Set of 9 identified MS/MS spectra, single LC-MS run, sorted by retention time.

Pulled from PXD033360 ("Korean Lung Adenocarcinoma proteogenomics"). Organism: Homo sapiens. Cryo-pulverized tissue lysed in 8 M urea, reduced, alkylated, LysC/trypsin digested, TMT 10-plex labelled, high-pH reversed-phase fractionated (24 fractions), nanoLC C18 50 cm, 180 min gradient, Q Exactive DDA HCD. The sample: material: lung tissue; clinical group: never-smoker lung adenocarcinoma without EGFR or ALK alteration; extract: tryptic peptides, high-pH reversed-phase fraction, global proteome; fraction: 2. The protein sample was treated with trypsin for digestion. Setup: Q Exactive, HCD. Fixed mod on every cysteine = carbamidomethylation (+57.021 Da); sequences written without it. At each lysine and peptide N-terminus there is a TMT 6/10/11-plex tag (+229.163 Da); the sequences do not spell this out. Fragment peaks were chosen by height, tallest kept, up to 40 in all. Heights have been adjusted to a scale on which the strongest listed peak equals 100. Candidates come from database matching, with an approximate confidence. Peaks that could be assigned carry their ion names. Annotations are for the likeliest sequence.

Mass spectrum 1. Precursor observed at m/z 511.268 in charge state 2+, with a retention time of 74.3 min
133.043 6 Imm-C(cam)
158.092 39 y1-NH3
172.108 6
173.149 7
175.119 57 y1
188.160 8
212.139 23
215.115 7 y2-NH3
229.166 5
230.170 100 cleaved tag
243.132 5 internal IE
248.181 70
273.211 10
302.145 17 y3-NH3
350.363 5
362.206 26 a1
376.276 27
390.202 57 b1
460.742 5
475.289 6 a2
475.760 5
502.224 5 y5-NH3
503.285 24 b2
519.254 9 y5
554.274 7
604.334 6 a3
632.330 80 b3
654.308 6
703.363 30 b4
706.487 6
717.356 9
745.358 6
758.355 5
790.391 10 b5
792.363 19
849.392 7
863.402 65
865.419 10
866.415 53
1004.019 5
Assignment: CIEASGR, probability 98%
Molecular formula: C38[13C]4H73N12[15N]O14S; Calculated monoisotopic mass: 1020.5225 Da; Protein: Proline dehydrogenase 1, mitochondrial (PRODH, O43272); Position in protein: 218-224; Measured neutral mass: 1020.521 Da

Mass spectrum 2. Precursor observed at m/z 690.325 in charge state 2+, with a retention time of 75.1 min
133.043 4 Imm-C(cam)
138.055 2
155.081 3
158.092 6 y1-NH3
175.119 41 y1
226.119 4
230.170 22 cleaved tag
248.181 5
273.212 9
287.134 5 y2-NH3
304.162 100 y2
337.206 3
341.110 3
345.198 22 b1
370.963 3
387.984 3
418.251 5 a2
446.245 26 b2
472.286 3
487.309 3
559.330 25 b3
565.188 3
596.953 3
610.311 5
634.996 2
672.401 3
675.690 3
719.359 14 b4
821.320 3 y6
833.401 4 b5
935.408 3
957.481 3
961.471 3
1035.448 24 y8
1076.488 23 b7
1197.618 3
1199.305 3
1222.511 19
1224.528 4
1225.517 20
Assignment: DTICNQDER, probability 99%
Molecular formula: C51[13C]4H91N16[15N]O22S; Calculated monoisotopic mass: 1378.6350 Da; Protein: Coronin-1C (CORO1C, Q9ULV4); Position in protein: 453-461; Measured neutral mass: 1378.635 Da

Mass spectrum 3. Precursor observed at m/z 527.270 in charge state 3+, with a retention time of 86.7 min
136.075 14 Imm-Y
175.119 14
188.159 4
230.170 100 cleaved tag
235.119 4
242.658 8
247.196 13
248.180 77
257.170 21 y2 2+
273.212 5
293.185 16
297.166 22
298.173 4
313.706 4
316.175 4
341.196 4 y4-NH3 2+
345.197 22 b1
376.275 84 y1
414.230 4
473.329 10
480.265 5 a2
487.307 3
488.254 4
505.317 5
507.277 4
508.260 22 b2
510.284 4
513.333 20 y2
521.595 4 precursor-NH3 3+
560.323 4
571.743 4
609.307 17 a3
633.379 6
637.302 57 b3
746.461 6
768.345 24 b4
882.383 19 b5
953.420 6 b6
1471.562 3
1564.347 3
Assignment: DYEMNANHK, probability 99%
Molecular formula: C62[13C]8H108N16[15N]2O21S; Calculated monoisotopic mass: 1578.7866 Da; Protein: SAFB-like transcription modulator (SLTM, Q9NWH9); Position in protein: 296-304; Measured neutral mass: 1578.788 Da

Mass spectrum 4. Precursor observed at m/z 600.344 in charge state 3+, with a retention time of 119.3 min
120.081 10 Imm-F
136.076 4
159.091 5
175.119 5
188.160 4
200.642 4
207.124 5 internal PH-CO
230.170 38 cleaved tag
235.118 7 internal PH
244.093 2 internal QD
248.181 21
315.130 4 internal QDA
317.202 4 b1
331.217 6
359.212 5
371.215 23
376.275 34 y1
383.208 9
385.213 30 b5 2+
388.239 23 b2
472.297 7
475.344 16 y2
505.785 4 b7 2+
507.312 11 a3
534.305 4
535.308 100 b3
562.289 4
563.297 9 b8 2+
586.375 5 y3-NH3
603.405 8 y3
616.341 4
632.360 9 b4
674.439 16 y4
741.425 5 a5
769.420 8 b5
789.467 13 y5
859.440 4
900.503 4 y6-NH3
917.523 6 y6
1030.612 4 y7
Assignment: SAFPHLQDAQVK, probability 99%
Molecular formula: C76[13C]8H133N19[15N]2O22; Calculated monoisotopic mass: 1798.0143 Da; Protein: Exportin-1 (XPO1, O14980); Position in protein: 984-995; Measured neutral mass: 1798.010 Da

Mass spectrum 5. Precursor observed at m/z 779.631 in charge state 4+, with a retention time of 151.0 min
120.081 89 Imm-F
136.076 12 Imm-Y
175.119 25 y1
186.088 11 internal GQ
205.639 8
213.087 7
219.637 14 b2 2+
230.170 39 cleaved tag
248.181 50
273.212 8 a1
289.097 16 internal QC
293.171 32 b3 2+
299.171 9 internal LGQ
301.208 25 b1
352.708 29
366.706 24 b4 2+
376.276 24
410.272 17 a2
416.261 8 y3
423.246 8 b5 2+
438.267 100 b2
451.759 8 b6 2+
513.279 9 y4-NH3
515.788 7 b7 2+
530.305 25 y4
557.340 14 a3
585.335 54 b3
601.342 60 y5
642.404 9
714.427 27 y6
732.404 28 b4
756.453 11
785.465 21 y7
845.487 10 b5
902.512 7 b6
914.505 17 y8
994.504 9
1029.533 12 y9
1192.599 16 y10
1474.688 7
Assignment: AHFFLGQCQLEM[+15.9949]ESYDEAIANLQR, probability 90%
Molecular formula: C133[13C]4H208N35[15N]O43S2; Calculated monoisotopic mass: 3114.4742 Da; Protein: E3 ubiquitin-protein ligase CHIP (STUB1, Q9UNE7); Position in protein: 96-119; Measured neutral mass: 3114.495 Da

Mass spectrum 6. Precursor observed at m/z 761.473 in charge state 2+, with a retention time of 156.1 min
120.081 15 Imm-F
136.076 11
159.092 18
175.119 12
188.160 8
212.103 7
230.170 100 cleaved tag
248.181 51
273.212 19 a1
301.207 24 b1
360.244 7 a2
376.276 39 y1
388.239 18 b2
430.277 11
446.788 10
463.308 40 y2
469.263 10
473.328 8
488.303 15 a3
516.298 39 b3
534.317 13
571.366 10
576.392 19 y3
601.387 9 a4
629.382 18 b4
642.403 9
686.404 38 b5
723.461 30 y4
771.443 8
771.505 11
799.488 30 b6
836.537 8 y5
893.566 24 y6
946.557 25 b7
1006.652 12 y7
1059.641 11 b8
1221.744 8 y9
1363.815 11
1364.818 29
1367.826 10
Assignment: ASQLGIFISK, probability 99%
Molecular formula: C65[13C]8H122N14[15N]2O18; Calculated monoisotopic mass: 1520.9332 Da; Protein: PDZ domain-containing protein 11 (PDZD11, Q5EBL8); Position in protein: 67-76; Measured neutral mass: 1520.931 Da

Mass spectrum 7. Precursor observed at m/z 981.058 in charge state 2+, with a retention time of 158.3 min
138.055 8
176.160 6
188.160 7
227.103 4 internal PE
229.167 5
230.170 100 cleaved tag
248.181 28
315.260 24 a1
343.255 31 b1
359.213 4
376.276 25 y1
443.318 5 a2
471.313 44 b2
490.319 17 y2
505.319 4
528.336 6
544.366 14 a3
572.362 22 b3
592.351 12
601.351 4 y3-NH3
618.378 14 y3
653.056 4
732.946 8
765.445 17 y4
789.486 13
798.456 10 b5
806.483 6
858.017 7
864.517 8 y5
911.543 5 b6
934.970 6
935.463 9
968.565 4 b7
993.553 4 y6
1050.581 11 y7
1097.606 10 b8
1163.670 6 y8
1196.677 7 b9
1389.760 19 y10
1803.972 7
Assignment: IQTPELGEVFQNK, probability 99%
Molecular formula: C83[13C]8H147N19[15N]2O26; Calculated monoisotopic mass: 1960.1035 Da; Protein: Transport and Golgi organization protein 1 homolog (MIA3, Q5JRA6); Position in protein: 836-848; Measured neutral mass: 1960.101 Da

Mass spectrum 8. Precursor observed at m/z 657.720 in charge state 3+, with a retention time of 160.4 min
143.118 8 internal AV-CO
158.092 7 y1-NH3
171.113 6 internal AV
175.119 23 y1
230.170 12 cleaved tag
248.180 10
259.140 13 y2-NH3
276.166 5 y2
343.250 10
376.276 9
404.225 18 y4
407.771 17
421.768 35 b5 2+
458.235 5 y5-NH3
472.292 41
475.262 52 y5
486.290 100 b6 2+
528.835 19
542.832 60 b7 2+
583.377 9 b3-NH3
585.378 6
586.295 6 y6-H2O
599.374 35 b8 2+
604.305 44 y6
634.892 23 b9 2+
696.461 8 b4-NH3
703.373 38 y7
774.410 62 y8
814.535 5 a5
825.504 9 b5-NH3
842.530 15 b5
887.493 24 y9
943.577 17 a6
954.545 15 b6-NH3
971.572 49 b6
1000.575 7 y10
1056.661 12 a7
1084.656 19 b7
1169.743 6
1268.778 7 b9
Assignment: RLTLEELLAVEAGATR, probability 99%
Molecular formula: C83[13C]4H152N23[15N]O27; Calculated monoisotopic mass: 1970.1363 Da; Protein: U8 snoRNA-decapping enzyme (NUDT16, Q96DE0); Position in protein: 114-129; Measured neutral mass: 1970.138 Da

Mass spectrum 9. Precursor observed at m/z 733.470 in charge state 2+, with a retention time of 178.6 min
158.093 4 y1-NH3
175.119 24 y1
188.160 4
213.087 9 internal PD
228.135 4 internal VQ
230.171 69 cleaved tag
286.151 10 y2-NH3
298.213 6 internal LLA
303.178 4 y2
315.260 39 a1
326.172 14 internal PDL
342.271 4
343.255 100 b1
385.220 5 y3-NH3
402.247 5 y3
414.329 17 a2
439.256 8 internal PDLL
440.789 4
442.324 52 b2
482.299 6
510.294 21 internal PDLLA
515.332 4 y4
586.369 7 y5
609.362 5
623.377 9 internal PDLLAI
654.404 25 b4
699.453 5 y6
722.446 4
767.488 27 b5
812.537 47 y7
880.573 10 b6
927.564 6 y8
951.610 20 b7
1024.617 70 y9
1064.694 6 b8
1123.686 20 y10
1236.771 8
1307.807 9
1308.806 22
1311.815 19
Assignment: LVPDLLAIVQR, probability 99%
Molecular formula: C65[13C]4H121N16[15N]O17; Calculated monoisotopic mass: 1464.9231 Da; Protein: HEAT repeat-containing protein 1 (HEATR1, Q9H583); Position in protein: 1644-1654; Measured neutral mass: 1464.925 Da